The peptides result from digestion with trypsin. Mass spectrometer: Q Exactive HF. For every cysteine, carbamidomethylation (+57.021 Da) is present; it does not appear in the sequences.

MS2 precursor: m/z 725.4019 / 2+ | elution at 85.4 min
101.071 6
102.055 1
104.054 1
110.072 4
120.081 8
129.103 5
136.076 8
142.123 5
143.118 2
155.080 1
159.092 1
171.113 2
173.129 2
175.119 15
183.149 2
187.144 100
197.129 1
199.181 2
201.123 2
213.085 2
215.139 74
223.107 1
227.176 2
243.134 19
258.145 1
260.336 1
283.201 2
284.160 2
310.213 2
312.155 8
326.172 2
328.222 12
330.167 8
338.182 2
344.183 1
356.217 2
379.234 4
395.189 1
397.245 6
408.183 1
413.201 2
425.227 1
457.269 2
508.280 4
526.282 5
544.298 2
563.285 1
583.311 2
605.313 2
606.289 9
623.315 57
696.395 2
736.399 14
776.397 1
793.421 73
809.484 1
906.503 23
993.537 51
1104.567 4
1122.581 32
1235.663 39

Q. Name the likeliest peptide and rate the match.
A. TILESLGLPTSYR (0.99)

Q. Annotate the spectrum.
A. immonium E (102.055), immonium Y (136.076), internal-LG-CO (143.118), internal-LG (171.113), internal-SL-CO (173.129), y1+ (175.119), a2+ (187.144), b2-H2O+ (197.129), internal-IL-CO (199.181), internal-SL (201.123), b2+ (215.139), internal-IL (227.176), internal-LE (243.134), internal-SLG (258.145), b3-H2O+ (310.213), internal-LES-H2O (312.155), b3+ (328.222), internal-LES (330.167), y2+ (338.182), internal-ILE (356.217), b4+ (457.269), b5-H2O+ (526.282), b5+ (544.298), y5-NH3+ (606.289), y5+ (623.315), b7-H2O+ (696.395), y6+ (736.399), y7-NH3+ (776.397), y7+ (793.421), b8-H2O+ (809.484), y8+ (906.503), y9+ (993.537), y10-H2O+ (1104.567), y10+ (1122.581), y11+ (1235.663)

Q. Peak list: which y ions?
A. y1, y2, y5, y6, y7, y8, y9, y10 and y11.